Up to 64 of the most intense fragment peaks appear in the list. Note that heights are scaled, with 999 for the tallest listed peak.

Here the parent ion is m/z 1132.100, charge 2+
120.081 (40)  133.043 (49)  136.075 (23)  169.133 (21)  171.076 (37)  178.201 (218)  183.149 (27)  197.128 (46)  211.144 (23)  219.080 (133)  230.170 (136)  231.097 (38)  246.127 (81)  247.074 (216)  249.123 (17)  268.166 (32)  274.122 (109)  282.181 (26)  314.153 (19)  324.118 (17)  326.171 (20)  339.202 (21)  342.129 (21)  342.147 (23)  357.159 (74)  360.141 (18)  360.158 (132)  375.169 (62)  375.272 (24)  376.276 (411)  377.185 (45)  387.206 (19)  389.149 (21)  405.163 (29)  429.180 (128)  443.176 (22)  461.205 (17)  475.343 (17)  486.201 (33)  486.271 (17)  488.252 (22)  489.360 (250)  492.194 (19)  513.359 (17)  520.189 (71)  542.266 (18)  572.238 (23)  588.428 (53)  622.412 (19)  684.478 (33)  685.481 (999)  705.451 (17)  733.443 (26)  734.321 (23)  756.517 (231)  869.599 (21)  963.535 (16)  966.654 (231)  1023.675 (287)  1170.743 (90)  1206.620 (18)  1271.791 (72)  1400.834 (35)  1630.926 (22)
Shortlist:
1. DMLC[Carbamidomethyl]ITEETFGPLAPVIK[TMT6plex] (99%)
Chemical formula: C99[13C]4H168N21[15N]O30S2 | Calculated mass: 2262.1843 Da | From protein: Succinate-semialdehyde dehydrogenase, mitochondrial (Aldh5a1, Q8BWF0) | Organism: Mus musculus | Order not fixed by the main ion series: D1-M2
Fragment matches: imm(F) (120.081), imm(C(cam)) (133.043), PV-CO internal (169.133), PL-CO internal (183.149), PV internal (197.128), PL internal (211.144), a2 (219.080), intact tag (230.170), TE internal (231.097), LC[Carbamidomethyl]-CO internal (246.127), b2 (247.074), TF internal (249.123), GPL internal (268.166), LC[Carbamidomethyl] internal (274.122), PLA internal (282.181), GPLA internal (339.202), TEE-H2O internal (342.129), b3-H2O (342.147), C[Carbamidomethyl]IT-H2O internal (357.159), TEE internal (360.141), b3 (360.158), C[Carbamidomethyl]IT internal (375.169), y1 (376.276), LC[Carbamidomethyl]I internal (387.206), MLC[Carbamidomethyl] internal (405.163), LC[Carbamidomethyl]IT internal (488.252), y2 (489.360), a4 (492.194), b4 (520.189), y3 (588.428), y4 (685.481), b6 (734.321), y5 (756.517), y6 (869.599), y7 (966.654), y8 (1023.675), y9 (1170.743), y10 (1271.791), y11 (1400.834), y13 (1630.926)

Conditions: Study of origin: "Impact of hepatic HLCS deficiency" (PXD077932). This one is from Mus musculus. Sample details: run type: fraction series; material: liver; genotype: Hlcs floxed; time: 24 h fasted; tmt mix: eGFP-injected control and iCre-injected Hlcs liver knockout; fraction: 3. Cleaved with trypsin. Setup: Orbitrap Fusion Lumos, HCD.